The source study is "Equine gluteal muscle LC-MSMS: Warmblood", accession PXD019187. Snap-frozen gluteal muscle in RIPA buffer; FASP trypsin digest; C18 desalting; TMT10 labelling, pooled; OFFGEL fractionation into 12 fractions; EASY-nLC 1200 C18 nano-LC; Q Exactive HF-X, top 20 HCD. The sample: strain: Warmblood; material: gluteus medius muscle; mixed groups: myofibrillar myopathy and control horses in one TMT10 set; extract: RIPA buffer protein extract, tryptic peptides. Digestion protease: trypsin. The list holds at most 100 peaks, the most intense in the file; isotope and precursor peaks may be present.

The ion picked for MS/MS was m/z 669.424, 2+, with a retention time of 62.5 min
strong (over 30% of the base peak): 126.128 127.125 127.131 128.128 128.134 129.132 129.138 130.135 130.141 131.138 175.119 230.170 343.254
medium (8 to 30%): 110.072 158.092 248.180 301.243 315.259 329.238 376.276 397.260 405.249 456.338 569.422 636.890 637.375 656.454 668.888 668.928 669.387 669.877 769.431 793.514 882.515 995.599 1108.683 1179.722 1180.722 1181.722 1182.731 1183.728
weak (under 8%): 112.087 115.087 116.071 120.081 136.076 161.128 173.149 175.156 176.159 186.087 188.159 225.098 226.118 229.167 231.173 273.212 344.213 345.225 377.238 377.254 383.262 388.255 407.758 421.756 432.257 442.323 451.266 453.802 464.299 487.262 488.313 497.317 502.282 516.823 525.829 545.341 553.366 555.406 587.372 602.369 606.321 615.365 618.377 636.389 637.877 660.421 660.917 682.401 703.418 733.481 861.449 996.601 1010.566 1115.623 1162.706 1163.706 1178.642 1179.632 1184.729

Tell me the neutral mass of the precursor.
The m/z less the proton mass (1.00728), all multiplied by 2, is 1336.833 Da.

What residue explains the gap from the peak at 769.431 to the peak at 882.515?
Gap 113.084: leucine or isoleucine (L/I), residue mass 113.084.

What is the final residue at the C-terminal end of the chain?
Arginine, symbol R.

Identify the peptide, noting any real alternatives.
[TMT6plex]-LLISHLSGIR, probability 0.99

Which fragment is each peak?
* 175.119 = y1
* 345.225 = y3
* 432.257 = y4
* 545.341 = y5
* 682.401 = y6
* 769.431 = y7
* 882.515 = y8
* 995.599 = y9
* 343.254 = b1
* 456.338 = b2
* 569.422 = b3
* 656.454 = b4
* 793.514 = b5
* 397.260 = b5^2
* 453.802 = b6^2
* 497.317 = b7^2
* 525.829 = b8^2
* 158.092 = y1-17
* 388.255 = b5-18^2
* 488.313 = b7-18^2
* 516.823 = b8-18^2
* 315.259 = a1
* 660.421 = precursor-18^2
* 660.917 = precursor-17^2
* 451.266 = int(LISH)
* 110.072 = Imm-H
* 112.087 = Imm-R-17
* 230.170 = cleaved tag
* 126.128 = reporter ion
* 127.125 = reporter ion
* 127.131 = reporter ion
* 128.128 = reporter ion
* 128.134 = reporter ion
* 129.132 = reporter ion
* 129.138 = reporter ion
* 130.135 = reporter ion
* 130.141 = reporter ion
* 131.138 = reporter ion
* 231.173 = cleaved tag 13C
* 996.601 = y9 13C

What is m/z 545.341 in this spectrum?
m/z 545.341 is due to y5, that is, the last 5 residues (LSGIR), charge 1+.

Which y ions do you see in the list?
y1, y3, y4, y5, y6, y7, y8 and y9.